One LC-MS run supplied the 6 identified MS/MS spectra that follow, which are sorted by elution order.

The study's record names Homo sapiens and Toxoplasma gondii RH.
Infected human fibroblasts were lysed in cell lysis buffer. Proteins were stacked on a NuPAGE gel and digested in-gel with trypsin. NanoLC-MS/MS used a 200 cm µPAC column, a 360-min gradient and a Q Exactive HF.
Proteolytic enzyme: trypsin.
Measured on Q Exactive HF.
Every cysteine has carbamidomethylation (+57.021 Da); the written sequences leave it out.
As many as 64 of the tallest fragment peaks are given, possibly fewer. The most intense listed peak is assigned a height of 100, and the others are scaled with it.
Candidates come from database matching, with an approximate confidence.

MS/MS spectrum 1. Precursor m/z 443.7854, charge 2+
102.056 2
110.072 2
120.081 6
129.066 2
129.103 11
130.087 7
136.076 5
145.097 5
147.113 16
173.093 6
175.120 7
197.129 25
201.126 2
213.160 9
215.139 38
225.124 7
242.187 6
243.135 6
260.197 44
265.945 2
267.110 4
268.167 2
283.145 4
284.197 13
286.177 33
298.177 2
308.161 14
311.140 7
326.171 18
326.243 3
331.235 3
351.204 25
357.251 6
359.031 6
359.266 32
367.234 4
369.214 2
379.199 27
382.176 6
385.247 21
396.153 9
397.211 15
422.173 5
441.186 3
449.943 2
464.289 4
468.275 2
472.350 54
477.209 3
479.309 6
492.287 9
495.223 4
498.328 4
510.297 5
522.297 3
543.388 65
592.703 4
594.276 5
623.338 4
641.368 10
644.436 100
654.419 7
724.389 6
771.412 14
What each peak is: 147.11 is y1+, 260.20 is y2+, 359.27 is y3+, 472.35 is y4+, 543.39 is y5+, 644.44 is y6+, 243.14 is b2+, 129.10 is y1-H2O+, 130.09 is y1-NH3+, 242.19 is y2-H2O+, 225.12 is b2-H2O+, 326.17 is b3-H2O+, 397.21 is b4-H2O+, 510.30 is b5-H2O+, 102.06 is a1+, 215.14 is a2+, 145.10 is int(TA-CO), 173.09 is int(TA), 213.16 is int(LV), 268.17 is int(LTA-H2O), 284.20 is int(ALV), 286.18 is int(LTA), 326.24 is int(LVL), 385.25 is int(TALV)
Proposed sequence: ELTALVLK
Estimated probability: 0.99
Competing matches: none
Modifications: none
Calculated monoisotopic mass: 885.5535 Da
Measured neutral mass: 885.556 Da
Residues whose order the peaks leave open: E1-L2

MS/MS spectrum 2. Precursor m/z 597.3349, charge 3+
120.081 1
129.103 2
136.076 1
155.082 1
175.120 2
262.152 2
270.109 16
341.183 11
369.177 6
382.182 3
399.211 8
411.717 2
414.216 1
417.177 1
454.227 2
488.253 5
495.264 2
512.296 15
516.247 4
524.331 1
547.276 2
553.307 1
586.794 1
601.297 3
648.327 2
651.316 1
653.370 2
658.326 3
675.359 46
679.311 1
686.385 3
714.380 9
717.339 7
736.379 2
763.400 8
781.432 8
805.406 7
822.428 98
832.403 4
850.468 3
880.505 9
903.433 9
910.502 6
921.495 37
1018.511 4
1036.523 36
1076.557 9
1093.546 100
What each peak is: 175.12 is y1+, 524.33 is y4+, 653.37 is y5+, 781.43 is y6+, 880.51 is y7+, 601.30 is b5+, 714.38 is b6+, 910.50 is b8+, 686.39 is a6+
Proposed sequence: DRLESIPVVQEHLVR
Estimated probability: 0.90
Competing matches: none
Modifications: none
Calculated monoisotopic mass: 1788.9846 Da
Measured neutral mass: 1788.983 Da
Residues whose order the peaks leave open: D1-S5, P7-V8, H12-V14

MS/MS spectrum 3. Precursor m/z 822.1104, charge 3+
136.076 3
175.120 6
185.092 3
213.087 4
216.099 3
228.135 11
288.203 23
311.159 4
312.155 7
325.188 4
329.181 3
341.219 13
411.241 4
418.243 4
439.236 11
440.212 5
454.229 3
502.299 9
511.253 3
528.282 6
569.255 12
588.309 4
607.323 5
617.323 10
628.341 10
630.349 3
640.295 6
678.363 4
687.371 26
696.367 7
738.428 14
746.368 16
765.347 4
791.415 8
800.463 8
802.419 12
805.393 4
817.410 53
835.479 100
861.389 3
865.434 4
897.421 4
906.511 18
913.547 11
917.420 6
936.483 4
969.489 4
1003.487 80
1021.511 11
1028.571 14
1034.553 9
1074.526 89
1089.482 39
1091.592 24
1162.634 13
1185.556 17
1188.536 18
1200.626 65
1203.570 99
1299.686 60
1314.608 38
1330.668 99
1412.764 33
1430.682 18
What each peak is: 175.12 is y1+, 738.43 is y6+, 835.48 is y7+, 418.24 is y7++, 906.51 is y8+, 1091.59 is y11+, 1162.63 is y12+, 216.10 is b2+, 329.18 is b3+, 528.28 is b5+, 696.37 is b7+, 1021.51 is b10+, 312.16 is b3-NH3+, 439.24 is b4-H2O+, 440.21 is b4-NH3+, 511.25 is b5-NH3+, 607.32 is b6-H2O+, 678.36 is b7-H2O+
Proposed sequence: SQLQAPAPPMIPAAGGAAPPLQQPR
Estimated probability: 0.85
Competing matches: other, 0.15
Modifications: none
Calculated monoisotopic mass: 2463.3056 Da
Measured neutral mass: 2463.309 Da
Residues whose order the peaks leave open: S1-Q2, Q4-A5, P6-A7, P8-M10, I11-A13, G15-A17, P20-P24

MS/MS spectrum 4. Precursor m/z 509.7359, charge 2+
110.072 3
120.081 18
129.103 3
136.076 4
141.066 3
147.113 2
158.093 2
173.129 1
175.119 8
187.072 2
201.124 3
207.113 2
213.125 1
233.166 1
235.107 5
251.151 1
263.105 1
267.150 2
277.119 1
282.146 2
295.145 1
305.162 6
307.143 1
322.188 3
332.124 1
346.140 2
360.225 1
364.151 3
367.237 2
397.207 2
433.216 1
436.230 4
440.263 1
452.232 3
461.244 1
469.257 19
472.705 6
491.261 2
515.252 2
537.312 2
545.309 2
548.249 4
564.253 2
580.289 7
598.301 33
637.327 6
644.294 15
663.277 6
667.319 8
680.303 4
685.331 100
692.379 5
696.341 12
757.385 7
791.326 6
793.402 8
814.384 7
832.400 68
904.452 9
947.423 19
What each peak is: 175.12 is y1+, 322.19 is y2+, 469.26 is y3+, 598.30 is y4+, 685.33 is y5+, 832.40 is y6+, 947.42 is y7+, 187.07 is b2+, 158.09 is y1-NH3+, 305.16 is y2-NH3+, 452.23 is y3-NH3+, 580.29 is y4-H2O+, 667.32 is y5-H2O+, 814.38 is y6-H2O+, 207.11 is int(FS-CO), 235.11 is int(FS), 263.11 is int(DF), 267.15 is int(FF-CO), 277.12 is int(EF), 295.15 is int(FF), 346.14 is int(FSE-H2O), 364.15 is int(FSE), 120.08 is imm(F)
Proposed sequence: ADFSEFFR
Estimated probability: 0.99
Competing matches: none
Modifications: none
Calculated monoisotopic mass: 1017.4556 Da
Measured neutral mass: 1017.457 Da
Residues whose order the peaks leave open: none

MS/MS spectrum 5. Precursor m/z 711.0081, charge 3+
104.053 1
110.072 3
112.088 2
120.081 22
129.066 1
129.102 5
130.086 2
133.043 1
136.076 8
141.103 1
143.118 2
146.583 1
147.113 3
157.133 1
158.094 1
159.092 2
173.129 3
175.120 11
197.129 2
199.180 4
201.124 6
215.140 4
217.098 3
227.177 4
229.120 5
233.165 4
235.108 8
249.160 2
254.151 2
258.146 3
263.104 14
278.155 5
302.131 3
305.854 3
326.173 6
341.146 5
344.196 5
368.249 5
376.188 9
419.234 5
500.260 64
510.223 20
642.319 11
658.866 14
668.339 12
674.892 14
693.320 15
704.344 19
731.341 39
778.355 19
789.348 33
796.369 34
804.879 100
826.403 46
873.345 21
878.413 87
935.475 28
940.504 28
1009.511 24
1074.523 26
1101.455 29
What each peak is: 175.12 is y1+, 510.22 is y8++, 731.34 is y12++, 804.88 is y13++, 878.41 is y14++, 263.10 is b2+, 376.19 is b3+, 158.09 is y1-NH3+, 796.37 is y13-NH3++, 235.11 is a2+, 197.13 is int(TL-H2O), 199.18 is int(LI-CO), 201.12 is int(DL-CO), 215.14 is int(TL), 227.18 is int(LI), 229.12 is int(DL), 112.09 is imm(R-NH3), 120.08 is imm(F)
Proposed sequence: FDLFFTLIDEADEERDR
Estimated probability: 0.90
Competing matches: none
Modifications: none
Calculated monoisotopic mass: 2129.9906 Da
Measured neutral mass: 2130.002 Da
Residues whose order the peaks leave open: F1-D2, T6-D9, E10-D16

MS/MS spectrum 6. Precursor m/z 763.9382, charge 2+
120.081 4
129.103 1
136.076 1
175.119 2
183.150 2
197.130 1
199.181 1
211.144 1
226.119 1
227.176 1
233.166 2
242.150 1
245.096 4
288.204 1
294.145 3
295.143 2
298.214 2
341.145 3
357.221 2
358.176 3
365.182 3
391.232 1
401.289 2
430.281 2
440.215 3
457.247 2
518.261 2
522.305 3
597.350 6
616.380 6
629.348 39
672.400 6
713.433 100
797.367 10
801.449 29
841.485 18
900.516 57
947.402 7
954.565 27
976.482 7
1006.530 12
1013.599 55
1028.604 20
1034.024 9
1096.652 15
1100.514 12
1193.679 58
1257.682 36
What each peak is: 175.12 is y1+, 430.28 is y4+, 672.40 is y6+, 801.45 is y7+, 900.52 is y8+, 1013.60 is y9+, 1257.68 is y11+, 629.35 is y11++, 597.35 is y11-CH4SO++, 129.10 is a2+, 298.21 is int(LIA), 457.25 is int(VLPM(+15.99))
Proposed sequence: GVLPM(+15.99)IVEELIAAR
Estimated probability: 0.99
Competing matches: none
Modifications: oxidation on M5
Calculated monoisotopic mass: 1525.8538 Da
Measured neutral mass: 1525.862 Da
Residues whose order the peaks leave open: G1-L3, P4-M5, E9-L10, I11-A13